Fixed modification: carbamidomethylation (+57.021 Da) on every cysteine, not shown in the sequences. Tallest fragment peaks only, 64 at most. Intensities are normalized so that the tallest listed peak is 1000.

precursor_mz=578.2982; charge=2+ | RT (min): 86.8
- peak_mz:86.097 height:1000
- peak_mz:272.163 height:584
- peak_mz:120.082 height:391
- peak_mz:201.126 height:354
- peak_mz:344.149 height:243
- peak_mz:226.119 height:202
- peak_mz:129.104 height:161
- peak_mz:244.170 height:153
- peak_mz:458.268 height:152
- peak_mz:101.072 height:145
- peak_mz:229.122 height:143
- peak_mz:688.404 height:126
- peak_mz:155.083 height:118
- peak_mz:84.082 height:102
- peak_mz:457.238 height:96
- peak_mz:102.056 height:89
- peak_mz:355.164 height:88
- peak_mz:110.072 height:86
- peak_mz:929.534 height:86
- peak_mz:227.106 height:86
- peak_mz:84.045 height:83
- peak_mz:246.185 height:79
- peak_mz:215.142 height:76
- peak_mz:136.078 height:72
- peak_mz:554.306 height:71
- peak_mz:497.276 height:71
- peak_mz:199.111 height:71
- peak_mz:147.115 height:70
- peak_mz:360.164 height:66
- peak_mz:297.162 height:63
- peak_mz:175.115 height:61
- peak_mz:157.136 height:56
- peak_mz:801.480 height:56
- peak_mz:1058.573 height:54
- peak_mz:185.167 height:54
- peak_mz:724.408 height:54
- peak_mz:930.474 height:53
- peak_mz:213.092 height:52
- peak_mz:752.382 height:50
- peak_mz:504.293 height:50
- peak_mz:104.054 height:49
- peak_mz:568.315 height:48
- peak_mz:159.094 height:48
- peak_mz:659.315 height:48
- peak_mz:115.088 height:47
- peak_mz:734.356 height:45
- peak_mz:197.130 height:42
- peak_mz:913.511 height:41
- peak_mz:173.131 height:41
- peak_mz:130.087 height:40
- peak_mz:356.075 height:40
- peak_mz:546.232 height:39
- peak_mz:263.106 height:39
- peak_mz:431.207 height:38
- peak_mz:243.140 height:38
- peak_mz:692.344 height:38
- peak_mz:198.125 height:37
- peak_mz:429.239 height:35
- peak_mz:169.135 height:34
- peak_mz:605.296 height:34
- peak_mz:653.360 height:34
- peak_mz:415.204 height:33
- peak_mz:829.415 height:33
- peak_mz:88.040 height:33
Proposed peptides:
1. DIDLMAPQPGV (confident, 99%)
Mods: none
Chemical formula: C50H82N12O17S
Monoisotopic mass: 1154.5642 Da
Mass error: +15.3 ppm
Explained intensity: 52%
Bond coverage: 6 of 10
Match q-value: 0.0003
From protein: Mitochondrial import receptor subunit TOM6 homolog (TOMM6, Q96B49)
Protein positions: 64-74
Cleavage: one end was not made by the enzyme
Stretches of unproven order: D1-I2, P7-Q8, P9-V11
Ion assignments: 84.045 (imm. Q-17); 86.097 (imm. L/I); 88.040 (a1); 101.072 (imm. Q); 104.054 (imm. M); 155.083 (internal-PG); 198.125 (internal-PQ-28); 201.126 (a2); 226.119 (internal-PQ); 229.122 (b2); 272.163 (y3); 297.162 (internal-APQ); 344.149 (b3); 360.164 (internal-DLM); 429.239 (a4); 457.238 (b4); 497.276 (y5); 568.315 (y6); 659.315 (b6)

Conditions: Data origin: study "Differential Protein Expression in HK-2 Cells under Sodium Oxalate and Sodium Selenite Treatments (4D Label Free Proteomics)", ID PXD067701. The sample was sourced from Homo sapiens. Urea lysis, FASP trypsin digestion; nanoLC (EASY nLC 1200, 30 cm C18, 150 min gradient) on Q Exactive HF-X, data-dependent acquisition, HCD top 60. Recorded for this sample: strain: HK-2; material: cells; treatment: sodium oxalate. Protease: trypsin. MS/MS fragmentation: HCD.